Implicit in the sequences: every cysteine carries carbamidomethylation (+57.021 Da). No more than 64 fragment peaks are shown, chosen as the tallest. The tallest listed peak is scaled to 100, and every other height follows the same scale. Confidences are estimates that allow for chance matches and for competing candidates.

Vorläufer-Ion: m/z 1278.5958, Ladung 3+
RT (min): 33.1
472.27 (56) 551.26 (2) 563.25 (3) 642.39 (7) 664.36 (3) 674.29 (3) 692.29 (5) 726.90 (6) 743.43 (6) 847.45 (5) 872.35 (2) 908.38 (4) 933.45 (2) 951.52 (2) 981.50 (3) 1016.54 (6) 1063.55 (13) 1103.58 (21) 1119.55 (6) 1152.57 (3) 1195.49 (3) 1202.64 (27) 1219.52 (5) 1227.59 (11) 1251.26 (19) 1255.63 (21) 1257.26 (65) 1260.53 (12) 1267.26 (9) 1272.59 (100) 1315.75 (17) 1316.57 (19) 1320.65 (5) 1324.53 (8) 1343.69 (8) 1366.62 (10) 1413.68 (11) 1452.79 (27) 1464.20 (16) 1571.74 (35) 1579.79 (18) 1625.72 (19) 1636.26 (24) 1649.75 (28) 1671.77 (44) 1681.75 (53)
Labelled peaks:
y4+: 472.27
y6+ +GI: 642.39
y7+ +T: 743.43
y9+ +SW: 1016.54
y10+ +S: 1103.58
y11+ +V: 1202.64
y12+ +I: 1315.75
y13+ +H: 1452.79
y13++: 726.90
y15++ +IQ: 847.45
y19++: 1063.55
y23++: 1255.63
y29++: 1571.74
y30++ +E: 1636.26
y31++ +A: 1671.77
b5+: 563.25
b6+ +E: 692.29
b8+ +SE: 908.38
b11+ +TGE: 1195.49
b12+ +E: 1324.53
b24++: 1316.57
b31++: 1681.75
b6-H2O+: 674.29
b12-CH4SO+: 1260.53
precursor-CH4SO+++: 1257.26
precursor-H2O+++: 1272.59
Interpretation: EM(ox)SKAESETGEEGPMVTESDIQHIVSSWTGIPVEK
Reliability: 90%
Mods: oxidation on M2; Formula: C162H257N41O62S2; Backbone bonds with an ion: 16 of 34; Protein: Chaperone protein ClpC1, chloroplastic (CLPC1, Q9FI56)

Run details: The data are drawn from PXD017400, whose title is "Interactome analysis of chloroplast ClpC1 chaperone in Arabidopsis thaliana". Source species: Arabidopsis thaliana. Sample conditions: material: rosette leaf, StrepTactin affinity eluate. Digest: trypsin. MS/MS acquired on Q Exactive.